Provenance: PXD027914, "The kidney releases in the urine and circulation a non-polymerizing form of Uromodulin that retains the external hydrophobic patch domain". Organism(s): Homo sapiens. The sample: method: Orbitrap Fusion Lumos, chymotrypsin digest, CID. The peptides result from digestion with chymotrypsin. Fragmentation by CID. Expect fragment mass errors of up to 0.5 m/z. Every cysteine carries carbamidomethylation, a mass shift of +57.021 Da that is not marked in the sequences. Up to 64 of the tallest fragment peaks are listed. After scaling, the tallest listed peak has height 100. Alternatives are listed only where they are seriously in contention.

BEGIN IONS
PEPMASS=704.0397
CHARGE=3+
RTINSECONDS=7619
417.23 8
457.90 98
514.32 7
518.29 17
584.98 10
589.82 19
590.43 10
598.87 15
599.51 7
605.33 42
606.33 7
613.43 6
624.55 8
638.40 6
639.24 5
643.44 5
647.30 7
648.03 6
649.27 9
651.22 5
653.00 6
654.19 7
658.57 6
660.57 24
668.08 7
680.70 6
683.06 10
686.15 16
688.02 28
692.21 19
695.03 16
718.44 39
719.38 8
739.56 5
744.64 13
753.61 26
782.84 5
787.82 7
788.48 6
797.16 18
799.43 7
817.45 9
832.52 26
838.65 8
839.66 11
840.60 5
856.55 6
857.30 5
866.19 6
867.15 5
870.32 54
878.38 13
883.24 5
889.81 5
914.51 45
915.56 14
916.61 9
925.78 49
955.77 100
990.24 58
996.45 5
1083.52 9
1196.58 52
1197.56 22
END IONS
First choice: TVTMPHIDGMLPVISTREL
ID confidence: 99%
Modified residues: none; Theoretical neutral mass: 2109.0962 Da; Neutral mass: 2109.097 Da; Order not shown by the fragments: T1-V2, T3-M4, P5-M10
Fragment assignments: 417.23 = y3 | 457.90 = y8^2+ | 514.32 = y9^2+ | 518.29 = y4 | 589.82 = b11-H2O^2+ | 598.87 = b11^2+ | 605.33 = y5 | 606.33 = y5 isotope | 638.40 = b12-H2O^2+ | 647.30 = b12^2+ | 649.27 = b6-H2O | 660.57 = b18^3+ | 688.02 = b13-H2O^2+ | 718.44 = y6 | 719.38 = y6 isotope | 744.64 = b14-H2O^2+ | 753.61 = b14^2+ | 797.16 = b15^2+ | 799.43 = y7-H2O | 817.45 = y7 | 839.66 = y15^2+ | 914.51 = y8 | 915.56 = y8 isotope | 925.78 = b17^2+ | 955.77 = y17^2+ | 990.24 = b18^2+ | 1083.52 = b10 | 1196.58 = b11 | 1197.56 = b11 isotope